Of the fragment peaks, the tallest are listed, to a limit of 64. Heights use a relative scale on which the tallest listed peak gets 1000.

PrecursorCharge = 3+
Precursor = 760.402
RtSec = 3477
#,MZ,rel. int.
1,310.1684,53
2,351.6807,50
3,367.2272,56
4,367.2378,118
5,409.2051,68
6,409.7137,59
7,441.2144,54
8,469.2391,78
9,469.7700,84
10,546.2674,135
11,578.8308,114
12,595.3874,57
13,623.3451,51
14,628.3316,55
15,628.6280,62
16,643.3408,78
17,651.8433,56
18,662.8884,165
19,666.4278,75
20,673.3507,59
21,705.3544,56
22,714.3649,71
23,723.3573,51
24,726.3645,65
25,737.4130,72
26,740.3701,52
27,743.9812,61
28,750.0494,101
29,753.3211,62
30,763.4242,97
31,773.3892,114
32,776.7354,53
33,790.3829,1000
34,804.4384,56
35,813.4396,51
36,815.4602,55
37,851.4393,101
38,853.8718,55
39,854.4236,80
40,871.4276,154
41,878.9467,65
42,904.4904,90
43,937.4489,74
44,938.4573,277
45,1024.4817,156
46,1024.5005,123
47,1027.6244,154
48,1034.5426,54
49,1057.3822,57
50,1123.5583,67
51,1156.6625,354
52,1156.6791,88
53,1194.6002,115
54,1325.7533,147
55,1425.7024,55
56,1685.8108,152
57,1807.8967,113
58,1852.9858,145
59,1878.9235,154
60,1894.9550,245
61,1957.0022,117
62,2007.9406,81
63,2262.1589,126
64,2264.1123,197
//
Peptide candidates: {"LVSLKPEFIEVSFPFQENR": 0.90}
PTMs: none
Elemental formula: C107H163N25O30
Monoisotopic mass: 2278.1998 Da
Explained intensity: 34%
Bonds covered: 6 of 18
Measured neutral mass: 2278.184 Da
Peaks accounted for:
y_7^2	469.24
y_4	546.27
b_10^2	578.83
b_12-H2O^2	662.89
y_6	790.38
y_7	937.45
y_8	1024.48
b_9	1027.62
y_9	1123.56
b_10	1156.66
b_12-NH3	1325.75

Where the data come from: Taxonomy: Chryseobacterium nematophagum. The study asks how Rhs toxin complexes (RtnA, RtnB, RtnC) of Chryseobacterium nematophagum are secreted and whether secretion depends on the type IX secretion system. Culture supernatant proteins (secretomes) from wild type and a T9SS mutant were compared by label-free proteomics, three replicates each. Experimental condition: material: culture supernatant (secreted proteins); genotype: wild type; time: overnight culture; extract: TCA precipitation. Digestion: trypsin. Instrument: timsTOF HT.